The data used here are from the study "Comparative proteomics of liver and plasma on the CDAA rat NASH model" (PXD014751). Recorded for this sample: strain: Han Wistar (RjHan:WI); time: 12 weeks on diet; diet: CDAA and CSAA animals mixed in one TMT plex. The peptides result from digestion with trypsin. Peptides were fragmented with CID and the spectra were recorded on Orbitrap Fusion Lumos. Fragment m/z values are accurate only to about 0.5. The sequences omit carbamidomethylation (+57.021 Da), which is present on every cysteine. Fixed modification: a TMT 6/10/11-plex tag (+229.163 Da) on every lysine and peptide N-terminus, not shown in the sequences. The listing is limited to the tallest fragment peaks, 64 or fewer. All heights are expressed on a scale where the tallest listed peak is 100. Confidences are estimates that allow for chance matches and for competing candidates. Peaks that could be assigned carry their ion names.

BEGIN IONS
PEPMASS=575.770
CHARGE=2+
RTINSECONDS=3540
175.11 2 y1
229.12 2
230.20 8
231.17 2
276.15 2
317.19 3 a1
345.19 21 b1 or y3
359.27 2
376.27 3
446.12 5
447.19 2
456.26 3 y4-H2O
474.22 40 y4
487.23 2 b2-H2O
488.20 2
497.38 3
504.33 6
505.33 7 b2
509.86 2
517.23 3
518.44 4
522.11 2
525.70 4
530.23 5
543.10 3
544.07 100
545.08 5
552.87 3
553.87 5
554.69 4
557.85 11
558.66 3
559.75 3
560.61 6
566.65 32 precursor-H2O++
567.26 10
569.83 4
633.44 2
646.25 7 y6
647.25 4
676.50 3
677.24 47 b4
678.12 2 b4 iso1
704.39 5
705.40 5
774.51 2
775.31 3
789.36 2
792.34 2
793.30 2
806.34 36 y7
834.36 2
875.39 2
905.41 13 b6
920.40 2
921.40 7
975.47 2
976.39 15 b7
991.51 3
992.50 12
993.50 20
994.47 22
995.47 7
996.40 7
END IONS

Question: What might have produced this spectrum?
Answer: DCGDEVAR 0.98

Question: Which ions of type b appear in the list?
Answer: b2, b4, b6 and b7.

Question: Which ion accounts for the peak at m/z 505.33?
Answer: Peak m/z 505.33 -> b2: the first 2 residues (DC), charge 1+.